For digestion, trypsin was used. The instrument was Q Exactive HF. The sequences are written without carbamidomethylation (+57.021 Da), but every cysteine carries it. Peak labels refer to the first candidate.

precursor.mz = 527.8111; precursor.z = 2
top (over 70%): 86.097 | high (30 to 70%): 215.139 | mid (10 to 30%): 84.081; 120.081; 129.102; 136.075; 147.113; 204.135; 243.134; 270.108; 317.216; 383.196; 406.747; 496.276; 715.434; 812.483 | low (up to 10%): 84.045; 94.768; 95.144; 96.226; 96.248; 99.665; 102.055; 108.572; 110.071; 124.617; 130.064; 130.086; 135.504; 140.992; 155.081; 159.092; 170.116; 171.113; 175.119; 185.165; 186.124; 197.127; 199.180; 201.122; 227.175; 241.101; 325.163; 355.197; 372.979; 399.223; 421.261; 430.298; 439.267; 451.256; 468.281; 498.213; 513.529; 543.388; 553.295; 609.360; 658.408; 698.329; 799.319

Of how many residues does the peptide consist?
10 amino acid residues.

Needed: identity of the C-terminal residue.
Lysine (K).

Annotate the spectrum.
imm(E-H2O) 84.05
imm(K-NH3) 84.08
imm(L/I) 86.10
imm(E) 102.06
y1-H2O 129.10
y1-NH3 130.09
y1 147.11
internal-PG 155.08
internal-IG 171.11
y2-H2O 186.12
internal-IL-CO 199.18
y2 204.14
a2 215.14
internal-IL 227.18
b2 243.13
internal-PGD 270.11
y3 317.22
internal-GDIL 399.22
y8²⁺ 406.75
y4 430.30
internal-PGDIL 496.28
y5 543.39
internal-PGDILI 609.36
y6 658.41
y7 715.43
y8 812.48

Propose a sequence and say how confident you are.
IEPGDILIGK
Confidence: 99%

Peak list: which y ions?
y1, y2, y3, y4, y5, y6, y7 and y8.

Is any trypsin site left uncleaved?
None were missed.